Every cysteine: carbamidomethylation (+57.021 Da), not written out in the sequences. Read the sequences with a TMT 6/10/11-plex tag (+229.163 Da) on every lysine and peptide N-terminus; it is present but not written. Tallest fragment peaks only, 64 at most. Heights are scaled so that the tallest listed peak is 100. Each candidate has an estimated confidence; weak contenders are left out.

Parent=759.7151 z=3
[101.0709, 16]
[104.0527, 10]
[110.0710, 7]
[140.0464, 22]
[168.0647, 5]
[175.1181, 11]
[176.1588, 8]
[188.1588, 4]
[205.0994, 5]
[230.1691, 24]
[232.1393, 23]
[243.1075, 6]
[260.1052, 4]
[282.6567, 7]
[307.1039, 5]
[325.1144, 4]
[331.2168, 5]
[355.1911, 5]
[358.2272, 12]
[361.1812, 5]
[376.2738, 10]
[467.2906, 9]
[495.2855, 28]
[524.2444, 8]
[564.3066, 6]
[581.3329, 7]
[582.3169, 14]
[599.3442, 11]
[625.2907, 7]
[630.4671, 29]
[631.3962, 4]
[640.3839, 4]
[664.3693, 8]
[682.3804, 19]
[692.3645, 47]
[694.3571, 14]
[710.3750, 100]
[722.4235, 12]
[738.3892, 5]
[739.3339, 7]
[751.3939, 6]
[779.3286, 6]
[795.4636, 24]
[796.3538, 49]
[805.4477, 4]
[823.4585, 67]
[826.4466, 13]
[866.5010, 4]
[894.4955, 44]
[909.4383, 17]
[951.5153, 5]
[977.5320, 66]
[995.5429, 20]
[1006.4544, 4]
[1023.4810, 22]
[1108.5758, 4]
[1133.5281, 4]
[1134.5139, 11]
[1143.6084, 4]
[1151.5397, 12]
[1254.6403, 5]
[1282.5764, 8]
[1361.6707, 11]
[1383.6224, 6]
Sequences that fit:
- QHSQLATMQNLGNTYEGR	near certain, 99%
PTMs: only the fixed ones
Theoretical neutral mass: 2276.1171 Da
Precursor mass error: +2.8 ppm
Intensity explained: 79%
Peak identities: 710.3750 b4 | 823.4585 b5 | 977.5320 b7-H2O | 796.3538 y7 | 692.3645 b4-H2O | 894.4955 b6 | 495.2855 b2 | 230.1691 whole tag | 795.4636 a5 | 232.1393 y2 | 1023.4810 y9 | 995.5429 b7 | 682.3804 a4 | 909.4383 y8 | 101.0709 immonium Q | 582.3169 b3 | 358.2272 b1 | 1151.5397 y10 | 175.1181 y1 | 1134.5139 y10-NH3 | 104.0527 immonium M | 467.2906 a2 | 1282.5764 y11 | 524.2444 y4 | 739.3339 y6 | 625.2907 y5 | 282.6567 b3-H2O++ | 110.0710 immonium H | 243.1075 internal-QN | 564.3066 b3-H2O | 1383.6224 y12 | 779.3286 y7-NH3 | 1254.6403 b9 | 361.1812 y3 | 805.4477 b5-H2O | 1006.4544 y9-NH3 | 260.1052 internal-MQ | 1108.5758 b8-H2O | 866.5010 a6 | 1133.5281 y10-H2O

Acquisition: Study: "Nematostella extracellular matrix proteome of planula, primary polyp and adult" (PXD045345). Source species: Nematostella vectensis. Experimental condition: material: decellularized mesoglea (extracellular matrix). The digesting enzyme was trypsin. Data were collected on Q Exactive.